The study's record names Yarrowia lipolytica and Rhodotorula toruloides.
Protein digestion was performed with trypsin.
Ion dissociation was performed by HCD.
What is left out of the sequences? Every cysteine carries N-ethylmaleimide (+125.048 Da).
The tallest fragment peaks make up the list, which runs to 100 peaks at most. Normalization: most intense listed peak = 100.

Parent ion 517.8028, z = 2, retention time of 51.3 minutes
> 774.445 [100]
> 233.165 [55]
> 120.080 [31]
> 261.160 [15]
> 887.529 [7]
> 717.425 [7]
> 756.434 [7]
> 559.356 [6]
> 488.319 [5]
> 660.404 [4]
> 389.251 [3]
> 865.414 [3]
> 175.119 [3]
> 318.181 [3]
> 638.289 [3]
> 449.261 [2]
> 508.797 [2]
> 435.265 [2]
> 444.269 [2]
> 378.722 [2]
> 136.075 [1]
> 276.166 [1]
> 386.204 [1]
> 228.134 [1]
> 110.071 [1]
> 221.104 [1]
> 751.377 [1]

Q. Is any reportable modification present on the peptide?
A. None to report.

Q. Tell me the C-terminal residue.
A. Arginine [R].

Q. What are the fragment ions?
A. y1 +R at 175.119, y2 +T at 276.166, y3 +I at 389.251, y4 +V at 488.319, y5 +A at 559.356, y6 +T at 660.404, y7 +G at 717.425, y8 +G at 774.445, y9 +L at 887.529, y9²⁺ at 444.269, b2 +FL at 261.160, b3 +G at 318.181, y8-H2O at 756.434, y8-H2O²⁺ at 378.722, y9-H2O²⁺ at 435.265, a2 at 233.165, p-H2O²⁺ at 508.797, internal LGG at 228.134, immonium F at 120.080

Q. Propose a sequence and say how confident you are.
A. FLGGTAVITR
Probability correct: 99%

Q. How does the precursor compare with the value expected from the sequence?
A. By calculation the m/z is 517.8033, which means an error of -0.9 ppm.

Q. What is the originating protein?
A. Aconitate hydratase, mitochondrial (RHTO0S_03e11430g, A0A061AM03, Rhodotorula toruloides), residues 683 to 692; it is shared, with other genes numbering 3.